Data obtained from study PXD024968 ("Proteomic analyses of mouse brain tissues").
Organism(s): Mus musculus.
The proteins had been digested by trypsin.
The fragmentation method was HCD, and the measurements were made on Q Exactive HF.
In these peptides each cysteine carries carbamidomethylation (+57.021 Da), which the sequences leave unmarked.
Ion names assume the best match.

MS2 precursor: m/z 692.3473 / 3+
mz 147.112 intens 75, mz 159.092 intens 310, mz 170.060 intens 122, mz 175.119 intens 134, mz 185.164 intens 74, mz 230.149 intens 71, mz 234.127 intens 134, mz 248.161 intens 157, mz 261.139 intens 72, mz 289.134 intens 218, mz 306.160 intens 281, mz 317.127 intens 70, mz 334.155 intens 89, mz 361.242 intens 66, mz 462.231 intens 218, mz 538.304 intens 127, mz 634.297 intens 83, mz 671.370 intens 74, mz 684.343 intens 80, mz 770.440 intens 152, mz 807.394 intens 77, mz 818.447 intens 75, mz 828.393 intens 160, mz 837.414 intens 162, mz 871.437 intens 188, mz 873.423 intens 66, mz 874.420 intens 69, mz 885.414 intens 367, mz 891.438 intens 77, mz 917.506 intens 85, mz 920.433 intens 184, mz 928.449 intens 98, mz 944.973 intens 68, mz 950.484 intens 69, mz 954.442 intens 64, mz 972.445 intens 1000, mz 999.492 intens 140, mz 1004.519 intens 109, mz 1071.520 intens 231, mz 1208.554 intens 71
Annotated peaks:
147.112 y1
159.092 W immonium
230.149 y2-18
248.161 y2
306.160 a2
334.155 b2
361.242 y3
634.297 b5
684.343 y5
807.394 y15^2+
828.393 y7
871.437 y16^2+
873.423 b7-18
874.420 b7-17
885.414 y8
891.438 b7
944.973 y17^2+
954.442 y9-18
972.445 y9
1004.519 b8
1071.520 y10
First choice: WFKGDKELVSGGSCYITK, very strong
Modified residues: only the fixed ones
Elemental formula: C94H143N23O28S
Mass error: +0.3 ppm
Explained intensity: 62%
From protein: Titin (Ttn, A2ASS6)
Taxon: Mus musculus
Order taken from the database: G4-D5, K6-E7, G12-S13, C14-Y15